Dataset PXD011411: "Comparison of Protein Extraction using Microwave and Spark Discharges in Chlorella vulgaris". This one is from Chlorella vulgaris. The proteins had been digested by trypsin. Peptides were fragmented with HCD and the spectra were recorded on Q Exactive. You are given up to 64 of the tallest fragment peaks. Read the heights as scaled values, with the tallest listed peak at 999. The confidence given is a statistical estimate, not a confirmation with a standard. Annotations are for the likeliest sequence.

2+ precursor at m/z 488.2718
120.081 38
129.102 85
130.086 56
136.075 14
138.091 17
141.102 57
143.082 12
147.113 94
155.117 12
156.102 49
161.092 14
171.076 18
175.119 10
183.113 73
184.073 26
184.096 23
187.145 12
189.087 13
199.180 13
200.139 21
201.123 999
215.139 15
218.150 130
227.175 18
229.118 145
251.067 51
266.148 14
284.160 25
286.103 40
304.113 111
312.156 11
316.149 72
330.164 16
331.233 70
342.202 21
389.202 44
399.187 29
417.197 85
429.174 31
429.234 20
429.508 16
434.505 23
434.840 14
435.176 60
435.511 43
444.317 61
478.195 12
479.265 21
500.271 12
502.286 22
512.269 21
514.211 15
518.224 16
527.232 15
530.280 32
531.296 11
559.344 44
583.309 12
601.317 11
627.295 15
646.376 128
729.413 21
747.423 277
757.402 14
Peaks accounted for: 147.113 [y1 +K]; 218.150 [y2 +A]; 331.233 [y3 +L]; 444.317 [y4 +L]; 559.344 [y5 +D]; 646.376 [y6 +S]; 747.423 [y7 +T]; 229.118 [b2 +DL]; 330.164 [b3 +T]; 417.197 [b4 +S]; 129.102 [y1-H2O]; 130.086 [y1-NH3]; 200.139 [y2-H2O]; 729.413 [y7-H2O]; 312.156 [b3-H2O]; 399.187 [b4-H2O]; 514.211 [b5-H2O]; 627.295 [b6-H2O]; 201.123 [a2]; 389.202 [a4]; 479.265 [parent-H2O^2]; 161.092 [internal-TS-CO]; 171.076 [internal-TS-H2O]; 187.145 [internal-LT-CO]; 189.087 [internal-TS]; 199.180 [internal-LL-CO]; 215.139 [internal-LT]; 227.175 [internal-LL]; 286.103 [internal-TSD-H2O]; 304.113 [internal-TSD]; 316.149 [internal-SDL]; 342.202 [internal-DLL]; 429.234 [internal-SDLL]
Putative IDs:
1. DLTSDLLAK | confident
Mods: none; Molecular formula: C42H74N10O16; Monoisotopic mass: 974.5284 Da; Precursor error: +0.6 ppm; Bond coverage: 7 of 8; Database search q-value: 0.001; Measured neutral mass: 974.529 Da; Specificity: one end was not made by the enzyme; Order taken from the database: D1-L2